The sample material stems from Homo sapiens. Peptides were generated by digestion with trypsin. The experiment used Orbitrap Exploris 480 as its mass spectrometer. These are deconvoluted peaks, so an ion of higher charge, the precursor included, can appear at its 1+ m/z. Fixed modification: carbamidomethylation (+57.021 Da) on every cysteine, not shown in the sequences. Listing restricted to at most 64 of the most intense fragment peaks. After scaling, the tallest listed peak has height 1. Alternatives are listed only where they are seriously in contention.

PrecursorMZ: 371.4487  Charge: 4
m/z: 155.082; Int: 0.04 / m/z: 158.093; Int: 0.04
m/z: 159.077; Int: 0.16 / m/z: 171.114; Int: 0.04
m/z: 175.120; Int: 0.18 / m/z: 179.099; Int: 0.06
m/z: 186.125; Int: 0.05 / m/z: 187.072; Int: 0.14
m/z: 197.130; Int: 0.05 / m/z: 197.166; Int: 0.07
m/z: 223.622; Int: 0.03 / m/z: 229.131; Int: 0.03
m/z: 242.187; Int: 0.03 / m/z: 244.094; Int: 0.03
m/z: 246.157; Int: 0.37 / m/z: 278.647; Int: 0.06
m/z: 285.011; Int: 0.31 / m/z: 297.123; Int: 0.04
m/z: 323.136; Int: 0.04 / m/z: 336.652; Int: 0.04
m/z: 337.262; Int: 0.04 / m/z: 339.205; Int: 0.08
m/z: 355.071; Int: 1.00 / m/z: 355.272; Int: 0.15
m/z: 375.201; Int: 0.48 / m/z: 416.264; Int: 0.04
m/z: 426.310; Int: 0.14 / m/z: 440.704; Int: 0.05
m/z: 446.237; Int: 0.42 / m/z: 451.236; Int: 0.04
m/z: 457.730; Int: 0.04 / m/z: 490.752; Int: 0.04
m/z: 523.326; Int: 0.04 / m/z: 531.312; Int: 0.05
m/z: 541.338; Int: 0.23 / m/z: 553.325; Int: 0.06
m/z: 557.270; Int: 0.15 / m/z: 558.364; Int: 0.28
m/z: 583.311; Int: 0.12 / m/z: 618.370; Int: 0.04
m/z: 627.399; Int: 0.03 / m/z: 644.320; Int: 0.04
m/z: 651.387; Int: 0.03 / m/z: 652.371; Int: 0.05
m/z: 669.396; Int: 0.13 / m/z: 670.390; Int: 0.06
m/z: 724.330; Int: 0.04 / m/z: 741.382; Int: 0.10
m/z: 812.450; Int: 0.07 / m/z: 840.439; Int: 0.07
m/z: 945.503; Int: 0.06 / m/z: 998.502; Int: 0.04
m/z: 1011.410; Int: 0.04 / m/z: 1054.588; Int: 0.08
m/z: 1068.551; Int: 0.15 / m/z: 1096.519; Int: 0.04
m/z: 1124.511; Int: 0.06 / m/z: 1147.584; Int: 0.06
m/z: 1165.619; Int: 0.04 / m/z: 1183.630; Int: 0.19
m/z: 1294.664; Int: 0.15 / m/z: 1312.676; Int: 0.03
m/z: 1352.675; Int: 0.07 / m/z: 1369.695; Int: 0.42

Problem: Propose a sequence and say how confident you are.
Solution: LGEENKGHQMLVK
How sure: confident, 99%

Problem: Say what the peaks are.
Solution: 171.114 -> b2, 583.311 -> y10-H2O^2, 618.370 -> y5, 812.450 -> y7, 1054.588 -> y9, 1124.511 -> b10, 1165.619 -> y10-H2O, 1183.630 -> y10, 1294.664 -> y11-H2O, 1312.676 -> y11, 1352.675 -> y12-NH3, 1369.695 -> y12

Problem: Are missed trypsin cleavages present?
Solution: 1, after K6.

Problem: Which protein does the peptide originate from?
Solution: Calcium homeostasis endoplasmic reticulum protein (CHERP, Q8IWX8), residues 839 to 851.

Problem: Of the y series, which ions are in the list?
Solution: y5, y7, y9, y10, y11 and y12.